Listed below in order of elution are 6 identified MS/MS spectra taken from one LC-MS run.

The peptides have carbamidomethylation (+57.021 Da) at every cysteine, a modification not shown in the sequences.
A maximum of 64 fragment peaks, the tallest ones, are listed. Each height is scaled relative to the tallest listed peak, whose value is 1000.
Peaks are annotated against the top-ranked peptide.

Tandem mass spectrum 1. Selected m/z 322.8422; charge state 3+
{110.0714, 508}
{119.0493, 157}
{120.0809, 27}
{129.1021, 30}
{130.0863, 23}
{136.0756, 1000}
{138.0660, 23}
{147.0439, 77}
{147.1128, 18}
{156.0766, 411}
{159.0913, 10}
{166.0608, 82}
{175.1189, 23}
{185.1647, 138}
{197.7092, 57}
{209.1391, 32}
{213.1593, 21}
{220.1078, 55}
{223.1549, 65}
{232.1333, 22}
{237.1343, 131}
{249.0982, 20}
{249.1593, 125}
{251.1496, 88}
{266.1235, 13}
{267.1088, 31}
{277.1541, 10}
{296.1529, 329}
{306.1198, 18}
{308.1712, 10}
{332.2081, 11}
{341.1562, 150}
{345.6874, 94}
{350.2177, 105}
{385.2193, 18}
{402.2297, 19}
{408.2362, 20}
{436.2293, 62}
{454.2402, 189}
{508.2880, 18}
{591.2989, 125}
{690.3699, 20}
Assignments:
156.08,y1 +H
341.16,y3 +GQ
454.24,y4 +L
591.30,y5 +H
296.15,y5(2+)
690.37,y6 +V
345.69,y6(2+)
402.23,y7(2+) +I
277.15,b2 +YI
138.07,y1-H2O
266.12,y2-H2O
267.11,y2-NH3
436.23,y4-H2O
249.16,a2
185.16,internal IV-CO
209.14,internal VH-CO
213.16,internal IV
223.15,internal HL-CO
237.13,internal VH
251.15,internal HL
308.17,internal HLG
350.22,internal IVH
110.07,H immonium
136.08,Y immonium
Candidates, best first: {"YIVHLGQH": 0.99}
Mods: none | Residues whose order the peaks leave open: G6-Q7

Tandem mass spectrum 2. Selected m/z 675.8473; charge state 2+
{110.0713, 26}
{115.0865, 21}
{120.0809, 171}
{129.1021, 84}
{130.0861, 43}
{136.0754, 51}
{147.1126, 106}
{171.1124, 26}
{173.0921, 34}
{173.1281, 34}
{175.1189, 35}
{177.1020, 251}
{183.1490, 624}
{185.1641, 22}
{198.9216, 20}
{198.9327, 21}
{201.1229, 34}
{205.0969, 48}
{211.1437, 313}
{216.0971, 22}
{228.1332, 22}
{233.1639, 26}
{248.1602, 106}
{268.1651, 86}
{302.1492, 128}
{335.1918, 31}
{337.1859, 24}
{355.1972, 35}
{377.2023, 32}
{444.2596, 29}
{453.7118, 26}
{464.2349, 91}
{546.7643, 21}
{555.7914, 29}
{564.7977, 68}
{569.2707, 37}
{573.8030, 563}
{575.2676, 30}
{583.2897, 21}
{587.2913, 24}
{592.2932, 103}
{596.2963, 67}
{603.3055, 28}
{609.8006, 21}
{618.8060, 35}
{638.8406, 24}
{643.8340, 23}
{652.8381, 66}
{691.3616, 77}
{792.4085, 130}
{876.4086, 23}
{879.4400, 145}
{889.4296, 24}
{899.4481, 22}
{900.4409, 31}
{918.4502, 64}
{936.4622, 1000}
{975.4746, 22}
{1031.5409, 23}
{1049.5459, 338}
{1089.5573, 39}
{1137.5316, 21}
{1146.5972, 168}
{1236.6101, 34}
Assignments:
147.11,y1 +K
248.16,y2 +T
377.20,y3 +E
464.23,y4 +S
592.29,y5 +Q
691.36,y6 +V
792.41,y7 +T
879.44,y8 +S
936.46,y9 +G
1049.55,y10 +L
1146.60,y11 +P
573.80,y11(2+)
205.10,b2 +GF
302.15,b3 +P
129.10,y1-H2O
130.09,y1-NH3
575.27,y5-NH3
918.45,y9-H2O
1031.54,y10-H2O
564.80,y11-H2O(2+)
177.10,a2
171.11,internal LG
173.13,internal TV-CO
183.15,internal PL-CO
201.12,internal TV
211.14,internal PL
216.10,internal QS
228.13,internal VQ
268.17,internal PLG
355.20,internal PLGS
120.08,F immonium
Candidates, best first: {"GFPLGSTVQSETK": 0.99}
Mods: none | Residues whose order the peaks leave open: G1-F2

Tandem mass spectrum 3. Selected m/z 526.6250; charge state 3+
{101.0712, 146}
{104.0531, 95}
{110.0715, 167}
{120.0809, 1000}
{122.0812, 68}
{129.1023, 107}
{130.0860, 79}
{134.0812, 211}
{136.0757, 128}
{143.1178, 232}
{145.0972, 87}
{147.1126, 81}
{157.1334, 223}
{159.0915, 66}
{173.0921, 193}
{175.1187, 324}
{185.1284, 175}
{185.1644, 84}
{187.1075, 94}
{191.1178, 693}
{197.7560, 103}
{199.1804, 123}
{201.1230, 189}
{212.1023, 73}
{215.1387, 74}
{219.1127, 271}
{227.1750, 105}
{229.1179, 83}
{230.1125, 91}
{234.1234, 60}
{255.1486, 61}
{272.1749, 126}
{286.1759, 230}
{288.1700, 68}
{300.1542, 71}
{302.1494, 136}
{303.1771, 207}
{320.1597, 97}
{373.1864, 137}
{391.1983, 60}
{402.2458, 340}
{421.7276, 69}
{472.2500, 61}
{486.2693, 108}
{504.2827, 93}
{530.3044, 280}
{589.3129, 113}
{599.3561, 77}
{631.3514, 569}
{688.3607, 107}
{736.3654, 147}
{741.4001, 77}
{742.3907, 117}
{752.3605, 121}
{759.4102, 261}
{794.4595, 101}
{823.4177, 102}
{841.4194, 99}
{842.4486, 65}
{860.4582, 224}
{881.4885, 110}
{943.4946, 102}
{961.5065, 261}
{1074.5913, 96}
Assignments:
175.12,y1 +R
303.18,y2 +Q
402.25,y3 +V
530.30,y4 +Q
631.35,y5 +T
759.41,y6 +Q
860.46,y7 +T
961.51,y8 +T
1074.59,y9 +L
219.11,b2 +AF
320.16,b3 +T
391.20,b4 +A
504.28,b5 +L
741.40,y6-H2O
742.39,y6-NH3
842.45,y7-H2O
421.73,y7-H2O(2+)
943.49,y8-H2O
472.25,y8-H2O(2+)
302.15,b3-H2O
373.19,b4-H2O
486.27,b5-H2O
599.36,b6-H2O
191.12,a2
145.10,internal TA-CO
157.13,internal AL-CO
173.09,internal TA
185.13,internal AL
199.18,internal LL-CO
212.10,internal TQ-H2O
215.14,internal LT
227.18,internal LL
230.11,internal TQ
286.18,internal TAL
101.07,Q immonium
120.08,F immonium
Candidates, best first: {"AFTALLTTQTQVQR": 0.99}
Mods: none | Residues whose order the peaks leave open: A1-F2

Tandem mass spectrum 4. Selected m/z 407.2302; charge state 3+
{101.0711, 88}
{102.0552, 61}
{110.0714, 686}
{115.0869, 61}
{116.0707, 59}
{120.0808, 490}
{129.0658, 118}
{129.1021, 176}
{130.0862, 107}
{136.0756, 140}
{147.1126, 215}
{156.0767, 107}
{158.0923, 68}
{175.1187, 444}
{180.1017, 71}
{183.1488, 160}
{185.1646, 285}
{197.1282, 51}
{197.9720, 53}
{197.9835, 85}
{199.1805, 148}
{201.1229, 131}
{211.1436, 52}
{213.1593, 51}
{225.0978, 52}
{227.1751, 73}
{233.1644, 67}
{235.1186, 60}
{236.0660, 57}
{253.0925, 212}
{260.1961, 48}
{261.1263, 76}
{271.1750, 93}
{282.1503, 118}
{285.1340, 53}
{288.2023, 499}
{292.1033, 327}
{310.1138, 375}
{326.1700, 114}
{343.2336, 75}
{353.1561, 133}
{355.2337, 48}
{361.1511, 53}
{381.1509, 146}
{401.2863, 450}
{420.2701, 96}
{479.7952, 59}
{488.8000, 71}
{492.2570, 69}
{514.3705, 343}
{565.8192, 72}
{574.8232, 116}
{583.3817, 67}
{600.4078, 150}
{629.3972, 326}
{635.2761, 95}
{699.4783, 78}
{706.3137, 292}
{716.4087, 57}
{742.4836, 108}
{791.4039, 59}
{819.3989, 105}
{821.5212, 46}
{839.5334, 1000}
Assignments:
175.12,y1 +R
288.20,y2 +L
401.29,y3 +L
514.37,y4 +L
629.40,y5 +D
742.48,y6 +I
839.53,y7 +P
420.27,y7(2+)
488.80,y8(2+) +H
574.82,y10(2+) +GD
129.07,b2 +AG
381.15,b4 +DH
706.31,b7 +PID
819.40,b8 +L
158.09,y1-NH3
271.18,y2-NH3
821.52,y7-H2O
479.80,y8-H2O(2+)
565.82,y10-H2O(2+)
101.07,a2
353.16,a4
791.40,a8
183.15,internal PI-CO
199.18,internal LL-CO
211.14,internal PI
225.10,internal DH-CO
227.18,internal LL
235.12,internal HP
253.09,internal DH
310.11,internal GDH
326.17,internal PID
110.07,H immonium
Candidates, best first: {"AGDHPIDLLLR": 0.99}
Mods: none | Residues whose order the peaks leave open: none

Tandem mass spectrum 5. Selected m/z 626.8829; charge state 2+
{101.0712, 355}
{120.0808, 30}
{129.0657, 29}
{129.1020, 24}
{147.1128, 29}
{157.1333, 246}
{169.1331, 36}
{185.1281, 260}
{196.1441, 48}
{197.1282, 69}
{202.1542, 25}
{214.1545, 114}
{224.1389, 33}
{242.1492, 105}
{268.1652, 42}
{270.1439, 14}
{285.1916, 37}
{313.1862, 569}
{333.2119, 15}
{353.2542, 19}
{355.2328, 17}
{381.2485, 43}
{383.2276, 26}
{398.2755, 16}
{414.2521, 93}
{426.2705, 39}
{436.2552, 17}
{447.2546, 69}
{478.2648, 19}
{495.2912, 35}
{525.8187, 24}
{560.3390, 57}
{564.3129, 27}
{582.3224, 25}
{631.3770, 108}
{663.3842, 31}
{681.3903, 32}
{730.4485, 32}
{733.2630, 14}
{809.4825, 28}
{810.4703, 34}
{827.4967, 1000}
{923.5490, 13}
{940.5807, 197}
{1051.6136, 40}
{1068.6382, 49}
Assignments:
147.11,y1 +K
333.21,y3 +SV
447.25,y4 +N
560.34,y5 +L
631.38,y6 +A
730.45,y7 +V
827.50,y8 +P
414.25,y8(2+)
940.58,y9 +L
1068.64,y10 +Q
185.13,b2 +AL
313.19,b3 +Q
426.27,b4 +L
129.10,y1-H2O
809.48,y8-H2O
810.47,y8-NH3
923.55,y9-NH3
1051.61,y10-NH3
525.82,y10-H2O(2+)
157.13,a2
285.19,a3
398.28,a4
169.13,internal PV-CO
197.13,internal PV
214.15,internal LQ-CO
242.15,internal LQ
268.17,internal PVA
355.23,internal LQL
381.25,internal LPVA
495.29,internal PVALN
582.32,internal PVALNS
101.07,Q immonium
Candidates, best first: {"ALQLPVALNSVK": 0.99}
Mods: none | Residues whose order the peaks leave open: A1-L2, S10-V11

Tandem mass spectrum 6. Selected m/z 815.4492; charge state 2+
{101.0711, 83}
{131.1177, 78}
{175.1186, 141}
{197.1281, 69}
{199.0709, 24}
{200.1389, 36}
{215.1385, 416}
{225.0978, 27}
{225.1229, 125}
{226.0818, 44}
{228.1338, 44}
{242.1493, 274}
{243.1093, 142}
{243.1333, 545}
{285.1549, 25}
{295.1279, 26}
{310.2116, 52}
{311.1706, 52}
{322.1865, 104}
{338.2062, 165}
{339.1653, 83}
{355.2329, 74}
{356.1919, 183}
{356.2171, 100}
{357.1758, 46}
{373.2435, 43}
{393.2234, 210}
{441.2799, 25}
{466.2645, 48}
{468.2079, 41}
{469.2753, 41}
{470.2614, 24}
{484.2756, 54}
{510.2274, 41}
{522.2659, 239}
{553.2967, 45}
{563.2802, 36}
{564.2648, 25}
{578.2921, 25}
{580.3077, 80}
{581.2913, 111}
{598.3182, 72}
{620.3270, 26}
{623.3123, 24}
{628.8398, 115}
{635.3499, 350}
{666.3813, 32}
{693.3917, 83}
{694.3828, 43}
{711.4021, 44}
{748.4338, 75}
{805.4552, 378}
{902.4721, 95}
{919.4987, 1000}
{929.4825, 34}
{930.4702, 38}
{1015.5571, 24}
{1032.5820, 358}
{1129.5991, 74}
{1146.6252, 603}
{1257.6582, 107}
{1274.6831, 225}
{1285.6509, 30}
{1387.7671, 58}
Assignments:
175.12,y1 +R
322.19,y2 +F
393.22,y3 +A
522.27,y4 +E
635.35,y5 +I
748.43,y6 +I
805.46,y7 +G
919.50,y8 +N
1032.58,y9 +I
1146.63,y10 +N
1274.68,y11 +Q
1387.77,y12 +L
694.38,y12(2+)
243.13,b2 +Q[Deamidated]L
356.22,b3 +L
484.28,b4 +Q
598.32,b5 +N
711.40,b6 +I
902.47,y8-NH3
1015.56,y9-NH3
1129.60,y10-NH3
1257.66,y11-NH3
628.84,y11-H2O(2+)
225.12,b2-H2O
338.21,b3-H2O
466.26,b4-H2O
580.31,b5-H2O
581.29,b5-NH3
693.39,b6-H2O
215.14,a2
200.14,internal NI-CO
228.13,internal NI
242.15,internal LQ
243.11,internal QN
285.15,internal ING
355.23,internal LLQ
356.19,internal LQN
469.28,internal LLQN
101.07,Q immonium
Candidates, best first: {"Q[Deamidated]LLQNINGIIEAFR": 0.99}
Mods: deamidation on Q1 | Residues whose order the peaks leave open: Q1-L2

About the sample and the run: The biological source of the sample is Homo sapiens. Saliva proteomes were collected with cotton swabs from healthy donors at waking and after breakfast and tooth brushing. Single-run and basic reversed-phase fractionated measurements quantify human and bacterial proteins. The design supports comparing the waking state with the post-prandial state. How were the ions fragmented? By HCD.